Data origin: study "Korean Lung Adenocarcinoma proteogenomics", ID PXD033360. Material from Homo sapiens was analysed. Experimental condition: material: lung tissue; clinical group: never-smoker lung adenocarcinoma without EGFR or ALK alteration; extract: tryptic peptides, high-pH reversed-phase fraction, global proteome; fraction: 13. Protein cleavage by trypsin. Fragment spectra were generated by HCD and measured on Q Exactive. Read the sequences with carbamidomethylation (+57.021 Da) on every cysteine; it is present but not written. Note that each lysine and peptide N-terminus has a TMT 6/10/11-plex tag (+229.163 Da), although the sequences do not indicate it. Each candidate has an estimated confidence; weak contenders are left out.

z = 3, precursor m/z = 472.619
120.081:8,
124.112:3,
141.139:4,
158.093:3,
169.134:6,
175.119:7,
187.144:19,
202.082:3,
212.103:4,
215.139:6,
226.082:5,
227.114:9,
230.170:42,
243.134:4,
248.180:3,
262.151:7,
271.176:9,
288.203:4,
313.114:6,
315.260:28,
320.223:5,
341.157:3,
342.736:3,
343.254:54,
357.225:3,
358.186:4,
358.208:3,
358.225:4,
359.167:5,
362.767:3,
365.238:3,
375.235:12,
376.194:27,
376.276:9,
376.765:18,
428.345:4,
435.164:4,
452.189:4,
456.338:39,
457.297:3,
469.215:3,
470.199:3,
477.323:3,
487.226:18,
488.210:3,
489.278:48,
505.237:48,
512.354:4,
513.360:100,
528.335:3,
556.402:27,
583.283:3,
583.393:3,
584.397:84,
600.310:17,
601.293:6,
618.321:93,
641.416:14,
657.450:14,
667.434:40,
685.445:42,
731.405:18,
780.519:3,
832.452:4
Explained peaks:
y(2): 288.20
y(3): 375.24
y(4): 489.28
y(5): 618.32
y(6): 731.41
y(7): 832.45
b(1): 343.25
b(2): 456.34
b(3): 513.36
b(4): 584.40
b(5): 685.45
y(2)-NH3: 271.18
y(3)-H2O: 357.23
y(3)-NH3: 358.21
y(5)-H2O: 600.31
y(5)-NH3: 601.29
b(5)-H2O: 667.43
b(6)-H2O: 780.52
a(1): 315.26
a(2): 428.35
a(4): 556.40
a(5): 657.45
int. TI-CO: 187.14
int. NS: 202.08
int. TI: 215.14
int. IE: 243.13
int. NSR: 358.19
int. ENSR: 487.23
cleaved tag: 230.17
Putative peptide: ILGATIENSRI
Posterior probability: 99%
Chemical formula: C59[13C]4H111N16[15N]O19; Share of listed intensity explained: 75%; Backbone bonds with an ion: 9 of 10; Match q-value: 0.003; Precursor neutral mass: 1414.835 Da; Termini: one end was not made by the enzyme; Order taken from the database: R10-I11